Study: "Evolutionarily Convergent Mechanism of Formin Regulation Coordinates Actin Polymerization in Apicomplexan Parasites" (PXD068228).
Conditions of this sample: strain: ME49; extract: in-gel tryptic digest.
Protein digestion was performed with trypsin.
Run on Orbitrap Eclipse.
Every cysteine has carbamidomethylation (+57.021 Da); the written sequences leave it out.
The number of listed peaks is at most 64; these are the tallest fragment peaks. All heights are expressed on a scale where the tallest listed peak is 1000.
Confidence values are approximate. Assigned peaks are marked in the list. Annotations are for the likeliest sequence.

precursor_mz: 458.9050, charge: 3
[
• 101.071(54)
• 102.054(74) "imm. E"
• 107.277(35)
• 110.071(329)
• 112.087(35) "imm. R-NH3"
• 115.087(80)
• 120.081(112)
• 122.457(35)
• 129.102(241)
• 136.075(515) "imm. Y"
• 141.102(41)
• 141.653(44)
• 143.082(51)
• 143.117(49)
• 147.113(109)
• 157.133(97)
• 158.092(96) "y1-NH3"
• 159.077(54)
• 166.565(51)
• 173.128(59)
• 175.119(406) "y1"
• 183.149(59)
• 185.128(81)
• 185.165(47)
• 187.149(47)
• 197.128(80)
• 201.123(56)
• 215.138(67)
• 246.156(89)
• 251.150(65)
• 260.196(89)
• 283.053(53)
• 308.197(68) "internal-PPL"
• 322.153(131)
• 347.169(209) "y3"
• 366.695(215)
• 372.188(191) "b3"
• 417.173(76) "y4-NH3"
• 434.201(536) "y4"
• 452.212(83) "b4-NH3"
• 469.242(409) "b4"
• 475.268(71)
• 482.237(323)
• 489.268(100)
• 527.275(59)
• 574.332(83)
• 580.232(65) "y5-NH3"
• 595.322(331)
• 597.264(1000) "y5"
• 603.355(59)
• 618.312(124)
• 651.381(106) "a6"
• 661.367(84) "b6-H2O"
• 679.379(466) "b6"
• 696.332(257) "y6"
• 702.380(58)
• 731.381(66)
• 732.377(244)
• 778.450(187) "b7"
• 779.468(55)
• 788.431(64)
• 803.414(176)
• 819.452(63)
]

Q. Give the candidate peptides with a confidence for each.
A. KNEPPLVYSGDR
P(correct): 0.99
Close rivals: none

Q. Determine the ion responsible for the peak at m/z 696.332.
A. m/z 696.332 = y6; the last 6 residues (VYSGDR), charge 1+.

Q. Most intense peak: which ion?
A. The signal at m/z 597.264 is annotated y5: the last 5 residues (YSGDR), charge 1+.

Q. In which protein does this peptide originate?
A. protein disulfide-isomerase (TGME49_224060, A0A125YVC1), residues 568 to 579.

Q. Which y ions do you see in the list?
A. y1, y3, y4, y5 and y6.